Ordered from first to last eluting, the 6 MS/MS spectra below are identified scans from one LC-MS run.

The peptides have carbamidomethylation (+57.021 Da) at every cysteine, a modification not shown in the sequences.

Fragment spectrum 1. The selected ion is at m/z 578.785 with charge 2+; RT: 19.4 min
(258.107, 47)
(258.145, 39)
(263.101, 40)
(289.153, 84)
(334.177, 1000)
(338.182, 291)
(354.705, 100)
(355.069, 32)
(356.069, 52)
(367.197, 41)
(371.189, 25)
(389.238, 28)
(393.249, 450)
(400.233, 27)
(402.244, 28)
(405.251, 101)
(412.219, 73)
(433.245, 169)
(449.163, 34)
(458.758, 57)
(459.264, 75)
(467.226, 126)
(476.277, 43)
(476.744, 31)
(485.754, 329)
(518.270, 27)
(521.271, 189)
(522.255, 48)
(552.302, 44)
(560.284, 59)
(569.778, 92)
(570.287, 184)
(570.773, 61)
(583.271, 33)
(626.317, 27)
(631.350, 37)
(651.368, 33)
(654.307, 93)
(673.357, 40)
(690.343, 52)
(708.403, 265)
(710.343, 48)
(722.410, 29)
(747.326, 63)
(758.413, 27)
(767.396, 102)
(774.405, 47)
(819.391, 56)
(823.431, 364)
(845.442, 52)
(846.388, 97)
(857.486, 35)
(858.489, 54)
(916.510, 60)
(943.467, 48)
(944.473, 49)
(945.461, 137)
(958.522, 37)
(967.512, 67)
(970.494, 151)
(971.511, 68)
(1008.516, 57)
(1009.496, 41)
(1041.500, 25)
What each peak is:
  338.182 y2
  354.705 y5²⁺
  412.219 y6²⁺
  449.163 b4
  467.226 y3
  476.744 y7-H2O²⁺
  485.754 y7²⁺
  521.271 y8²⁺
  569.778 prec-H2O²⁺
  690.343 b6
  708.403 y5
  819.391 b7
  823.431 y6
  970.494 y7
Peptide call: DAFDKLEYR
Confidence: very high
Also possible: none
PTMs: none | Theoretical neutral mass: 1155.5560 Da | Explained intensity: 34%

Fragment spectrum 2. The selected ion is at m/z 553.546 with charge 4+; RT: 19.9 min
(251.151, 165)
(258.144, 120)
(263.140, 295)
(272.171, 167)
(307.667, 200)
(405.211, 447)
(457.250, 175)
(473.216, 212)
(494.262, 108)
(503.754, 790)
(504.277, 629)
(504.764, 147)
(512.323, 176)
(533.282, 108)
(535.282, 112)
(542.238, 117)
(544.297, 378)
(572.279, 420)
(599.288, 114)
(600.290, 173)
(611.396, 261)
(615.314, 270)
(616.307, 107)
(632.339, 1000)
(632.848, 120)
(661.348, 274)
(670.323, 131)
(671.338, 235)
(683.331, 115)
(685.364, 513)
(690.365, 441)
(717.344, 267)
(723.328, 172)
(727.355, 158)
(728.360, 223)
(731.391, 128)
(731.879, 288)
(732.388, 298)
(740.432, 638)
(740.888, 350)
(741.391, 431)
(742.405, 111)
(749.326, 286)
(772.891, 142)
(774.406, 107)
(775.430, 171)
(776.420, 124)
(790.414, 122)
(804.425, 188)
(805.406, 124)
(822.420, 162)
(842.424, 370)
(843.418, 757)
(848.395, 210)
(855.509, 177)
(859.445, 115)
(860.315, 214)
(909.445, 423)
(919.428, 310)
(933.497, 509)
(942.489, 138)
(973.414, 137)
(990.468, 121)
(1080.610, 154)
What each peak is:
  307.667 y5-H2O²⁺
  405.211 y3
  494.262 b13³⁺
  504.277 y4
  512.323 b4
  611.396 b5
  615.314 y5-NH3
  632.339 y5
  632.848 b11²⁺
  690.365 b12²⁺
  731.879 b13-H2O²⁺
  740.432 b6
  740.888 b13²⁺
  741.391 b13²⁺ M+1
  1080.610 b9
Peptide call: RLEIVEPKDPSDTVQVTER
Confidence: very high
Also possible: none
PTMs: none | Theoretical neutral mass: 2210.1543 Da | Explained intensity: 33%

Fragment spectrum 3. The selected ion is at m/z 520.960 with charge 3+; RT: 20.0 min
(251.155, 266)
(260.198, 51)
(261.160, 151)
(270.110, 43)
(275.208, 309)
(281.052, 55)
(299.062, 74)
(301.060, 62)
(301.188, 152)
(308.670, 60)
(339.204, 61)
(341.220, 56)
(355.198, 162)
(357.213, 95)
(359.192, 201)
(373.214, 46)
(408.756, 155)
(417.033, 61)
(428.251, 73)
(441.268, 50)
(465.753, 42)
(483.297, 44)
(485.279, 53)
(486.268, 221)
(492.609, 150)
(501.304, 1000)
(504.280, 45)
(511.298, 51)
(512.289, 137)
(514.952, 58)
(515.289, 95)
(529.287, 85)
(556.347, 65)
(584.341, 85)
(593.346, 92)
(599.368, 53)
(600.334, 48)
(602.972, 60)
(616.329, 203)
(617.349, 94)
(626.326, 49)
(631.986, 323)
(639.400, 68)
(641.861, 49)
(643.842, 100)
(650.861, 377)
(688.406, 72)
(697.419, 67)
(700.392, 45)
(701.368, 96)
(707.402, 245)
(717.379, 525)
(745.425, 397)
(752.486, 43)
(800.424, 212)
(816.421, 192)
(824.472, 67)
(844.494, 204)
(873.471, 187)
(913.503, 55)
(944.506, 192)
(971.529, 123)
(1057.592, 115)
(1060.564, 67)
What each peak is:
  251.155 y4²⁺
  261.160 b2
  275.208 y2
  308.670 y5²⁺
  341.220 int LAGV
  355.198 int PEK
  357.213 int LDK
  359.192 y6²⁺
  373.214 b7²⁺
  428.251 int DKLA
  483.297 y4-H2O
  486.268 b4-H2O
  501.304 y4
  504.280 b4
  514.952 prec-H2O³⁺
  515.289 prec-NH3³⁺
  584.341 y11-H2O²⁺
  593.346 y11²⁺
  600.334 b5-NH3
  616.329 y5
  641.861 y12-H2O²⁺
  643.842 b12²⁺
  650.861 y12²⁺
  688.406 b6
  707.402 y13²⁺
  717.379 y6
  745.425 b7
  844.494 b8
  873.471 y8
  944.506 y9
  1057.592 y10
  1060.564 b10
Peptide call: FLDKLAGVTDPEKK
Confidence: very high
Also possible: none
PTMs: none | Theoretical neutral mass: 1559.8559 Da | Explained intensity: 67%

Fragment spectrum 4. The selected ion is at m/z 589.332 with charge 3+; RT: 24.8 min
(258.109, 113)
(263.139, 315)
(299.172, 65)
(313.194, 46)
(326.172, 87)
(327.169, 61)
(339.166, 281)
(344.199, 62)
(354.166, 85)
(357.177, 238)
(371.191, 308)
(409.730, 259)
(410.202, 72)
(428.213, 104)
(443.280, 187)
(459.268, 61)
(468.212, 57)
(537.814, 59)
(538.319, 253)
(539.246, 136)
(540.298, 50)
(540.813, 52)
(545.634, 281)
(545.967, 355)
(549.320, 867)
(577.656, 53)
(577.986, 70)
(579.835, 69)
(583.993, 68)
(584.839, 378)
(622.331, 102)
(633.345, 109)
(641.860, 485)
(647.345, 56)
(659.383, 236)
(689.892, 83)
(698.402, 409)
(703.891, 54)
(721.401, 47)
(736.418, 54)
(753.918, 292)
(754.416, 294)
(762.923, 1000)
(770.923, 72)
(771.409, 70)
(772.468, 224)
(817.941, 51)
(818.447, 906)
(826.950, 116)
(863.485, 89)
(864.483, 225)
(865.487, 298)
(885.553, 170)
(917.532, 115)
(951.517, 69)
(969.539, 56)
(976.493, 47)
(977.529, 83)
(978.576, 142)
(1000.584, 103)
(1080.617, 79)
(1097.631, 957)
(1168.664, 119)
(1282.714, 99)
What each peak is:
  258.109 int QE
  299.172 int LNA
  326.172 int PDI
  339.166 int ELN-H2O
  354.166 b3-NH3
  357.177 int ELN
  371.191 b3
  428.213 int ELNA
  443.280 y7²⁺
  549.320 y9²⁺
  584.839 y10²⁺
  633.345 y11-NH3²⁺
  641.860 y11²⁺
  659.383 y5
  689.892 y12-NH3²⁺
  698.402 y12²⁺
  753.918 y13-H2O²⁺
  754.416 y13-NH3²⁺
  762.923 y13²⁺
  772.468 y6
  817.941 y14-H2O²⁺
  818.447 y14-NH3²⁺
  826.950 y14²⁺
  885.553 y7
  1000.584 y8
  1097.631 y9
  1168.664 y10
  1282.714 y11
Peptide call: LQELNAPDIIIRNEK
Confidence: very high
Also possible: none
PTMs: none | Theoretical neutral mass: 1764.9734 Da | Explained intensity: 67%

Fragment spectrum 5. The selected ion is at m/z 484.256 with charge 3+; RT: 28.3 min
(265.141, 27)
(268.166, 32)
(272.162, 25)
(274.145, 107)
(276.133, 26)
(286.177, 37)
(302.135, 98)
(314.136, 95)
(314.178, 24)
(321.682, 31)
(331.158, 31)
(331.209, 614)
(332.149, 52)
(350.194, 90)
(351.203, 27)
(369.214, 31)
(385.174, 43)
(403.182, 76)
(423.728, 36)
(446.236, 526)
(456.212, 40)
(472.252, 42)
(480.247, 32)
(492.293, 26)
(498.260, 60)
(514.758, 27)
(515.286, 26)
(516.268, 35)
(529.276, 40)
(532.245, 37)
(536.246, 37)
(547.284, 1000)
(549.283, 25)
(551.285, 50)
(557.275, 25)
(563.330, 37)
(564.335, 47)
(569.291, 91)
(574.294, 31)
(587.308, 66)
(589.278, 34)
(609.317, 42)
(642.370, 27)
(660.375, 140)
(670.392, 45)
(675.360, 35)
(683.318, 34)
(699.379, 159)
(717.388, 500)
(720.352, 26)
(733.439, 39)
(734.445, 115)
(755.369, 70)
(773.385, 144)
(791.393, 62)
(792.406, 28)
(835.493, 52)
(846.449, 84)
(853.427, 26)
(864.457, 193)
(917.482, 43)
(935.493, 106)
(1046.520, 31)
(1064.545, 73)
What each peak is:
  265.141 y5-H2O²⁺
  268.166 b3-H2O
  272.162 int GLT
  274.145 y5²⁺
  276.133 int AFG
  286.177 b3
  302.135 int TEA
  314.178 y3-NH3
  321.682 y6-H2O²⁺
  331.209 y3
  350.194 y7-H2O²⁺
  369.214 b4-H2O
  403.182 int TTEA
  423.728 y8-H2O²⁺
  446.236 y4
  498.260 b5-H2O
  516.268 b5
  529.276 y5-H2O
  547.284 y5
  569.291 b6-H2O
  574.294 y11-H2O²⁺
  587.308 b6
  660.375 y6
  699.379 y7-H2O
  717.388 y7
  773.385 b8-H2O
  791.393 b8
  846.449 y8-H2O
  864.457 y8
  917.482 y9-H2O
  935.493 y9
  1046.520 y10-H2O
  1064.545 y10
Peptide call: ALTTEAFGLTDVGR
Confidence: very high
Also possible: none
PTMs: none | Theoretical neutral mass: 1449.7464 Da | Explained intensity: 78%

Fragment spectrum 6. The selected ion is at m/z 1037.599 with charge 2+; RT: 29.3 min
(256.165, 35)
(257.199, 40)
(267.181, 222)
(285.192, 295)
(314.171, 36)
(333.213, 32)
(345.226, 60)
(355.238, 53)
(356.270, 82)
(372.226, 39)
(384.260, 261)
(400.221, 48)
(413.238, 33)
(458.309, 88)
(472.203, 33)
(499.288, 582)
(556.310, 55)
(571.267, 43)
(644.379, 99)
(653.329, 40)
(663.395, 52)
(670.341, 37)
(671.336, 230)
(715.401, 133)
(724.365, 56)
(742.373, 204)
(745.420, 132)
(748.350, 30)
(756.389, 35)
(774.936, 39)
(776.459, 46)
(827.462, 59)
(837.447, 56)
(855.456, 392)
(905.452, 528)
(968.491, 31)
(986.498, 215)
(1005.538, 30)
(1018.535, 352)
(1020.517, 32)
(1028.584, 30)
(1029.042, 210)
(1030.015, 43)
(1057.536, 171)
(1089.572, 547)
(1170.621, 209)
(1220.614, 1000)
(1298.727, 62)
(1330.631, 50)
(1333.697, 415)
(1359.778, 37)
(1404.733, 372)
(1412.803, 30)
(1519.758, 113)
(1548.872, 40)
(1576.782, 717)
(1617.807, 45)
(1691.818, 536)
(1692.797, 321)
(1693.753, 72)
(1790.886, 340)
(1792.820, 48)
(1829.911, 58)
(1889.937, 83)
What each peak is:
  314.171 b3
  333.213 y3
  413.238 b4
  663.395 b6
  715.401 y7
  774.936 y14²⁺
  776.459 b7
  1005.538 b9
  1028.584 prec-H2O²⁺
  1298.727 y12
  1359.778 b12
  1548.872 y14
Peptide call: IAEVLHINDLKLPEGVSVK
Confidence: high
Also possible: none
PTMs: none | Theoretical neutral mass: 2073.1834 Da | Explained intensity: 5%
Likely interfering peptide: GKVVDGDAIMAICTGELVAR [z=2] - b3 285.192, y3 345.226, b4 384.260, y4 458.309, b5 499.288, b6 556.310, b7 671.336, b8 742.373, y7 745.420, b9 855.456, y8 905.452, b10 986.498, y9 1018.535, b11 1057.536, y10 1089.572, b12 1170.621, y11 1220.614, y12 1333.697, y13 1404.733, y14 1519.758, y15 1576.782, y17 1790.886, b18 1829.911, y18 1889.937

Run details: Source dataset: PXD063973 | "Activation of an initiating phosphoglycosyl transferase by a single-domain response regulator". The sample analysed here came from Myxococcus xanthus DK 1622. The study asks how the phosphorylated single-domain response regulator EpsW activates exopolysaccharide biosynthesis in Myxococcus xanthus. It compares whole-cell proteomes of an epsW deletion mutant and wild type, and uses MiniTurbo proximity labelling (mTurbo-EpsW versus an sfGFP-mTurbo control) in wild type, difE and difD difG mutant backgrounds to find EpsW interaction partners. Cells grown exponentially in 1% CTT broth; whole-cell SLS lysis, trypsin digest and DIA, or biotin labelling, streptavidin pull-down and on-bead digest with DDA; nanoLC C18, Orbitrap Exploris 480, HCD. The sample: strain: DK1622 background; material: cells. The peptides come from proteins digested with trypsin. The measurements used Orbitrap Exploris 480 as the mass spectrometer and HCD for fragmentation.